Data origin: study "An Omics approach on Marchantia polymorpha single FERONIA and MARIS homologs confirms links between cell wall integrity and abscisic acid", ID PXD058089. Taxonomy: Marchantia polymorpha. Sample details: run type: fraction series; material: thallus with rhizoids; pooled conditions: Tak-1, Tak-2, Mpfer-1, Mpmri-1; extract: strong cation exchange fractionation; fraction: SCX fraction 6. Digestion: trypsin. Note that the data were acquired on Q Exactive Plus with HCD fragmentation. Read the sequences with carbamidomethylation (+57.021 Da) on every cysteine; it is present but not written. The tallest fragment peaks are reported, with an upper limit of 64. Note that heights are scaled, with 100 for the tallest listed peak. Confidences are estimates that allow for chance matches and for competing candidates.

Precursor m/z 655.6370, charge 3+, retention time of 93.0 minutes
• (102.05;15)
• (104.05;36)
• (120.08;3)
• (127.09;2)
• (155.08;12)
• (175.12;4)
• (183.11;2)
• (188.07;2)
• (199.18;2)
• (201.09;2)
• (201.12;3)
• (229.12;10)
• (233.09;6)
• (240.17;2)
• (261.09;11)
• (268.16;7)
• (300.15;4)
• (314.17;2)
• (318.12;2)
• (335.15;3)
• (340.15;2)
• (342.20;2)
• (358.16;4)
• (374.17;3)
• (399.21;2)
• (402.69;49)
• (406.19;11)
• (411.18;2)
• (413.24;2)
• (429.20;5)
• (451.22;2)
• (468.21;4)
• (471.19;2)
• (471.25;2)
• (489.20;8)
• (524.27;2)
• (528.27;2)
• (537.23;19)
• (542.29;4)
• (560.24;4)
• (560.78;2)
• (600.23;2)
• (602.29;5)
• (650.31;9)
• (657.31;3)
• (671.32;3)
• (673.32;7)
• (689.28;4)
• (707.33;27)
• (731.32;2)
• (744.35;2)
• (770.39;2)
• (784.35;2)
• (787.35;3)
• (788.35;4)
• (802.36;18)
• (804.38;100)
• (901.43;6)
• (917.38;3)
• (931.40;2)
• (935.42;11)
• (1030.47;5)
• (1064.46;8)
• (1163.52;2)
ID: MELDLAEVEMPGLMACR [99%]
Modifications: only the fixed ones; Molecular formula: C81H137N21O27S4; Bonds covered: 15 of 16; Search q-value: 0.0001; Protein: Adenosylhomocysteinase (AXG93_4360s1170, A0A176W2L4); Organism: Marchantia polymorpha; Measured neutral mass: 1963.889 Da; Order not fixed by the main ion series: M1-E2
Identified fragments: 102.05 -> Imm-E, 104.05 -> Imm-M, 127.09 -> int. PG-CO, 155.08 -> int. PG, 175.12 -> y1, 201.09 -> int. AE, 201.12 -> int. LD-CO, 229.12 -> int. LD, 233.09 -> a2, 261.09 -> b2, 268.16 -> int. PGL, 300.15 -> int. DLA, 314.17 -> int. LAE, 318.12 -> y2-NH3, 335.15 -> y2, 340.15 -> int. ELD-H2O, 342.20 -> int. LDL, 358.16 -> int. ELD, 374.17 -> b3, 399.21 -> int. MPGL, 402.69 -> y7++, 406.19 -> y3, 413.24 -> int. LDLA, 429.20 -> int. DLAE, 468.21 -> y8++, 471.19 -> b4-H2O, 471.25 -> int. ELDL, 489.20 -> b4, 537.23 -> y4, 602.29 -> b5, 650.31 -> y5, 673.32 -> b6, 707.33 -> y6, 784.35 -> b7-H2O, 802.36 -> b7, 804.38 -> y7, 901.43 -> b8, 935.42 -> y8, 1030.47 -> b9, 1064.46 -> y9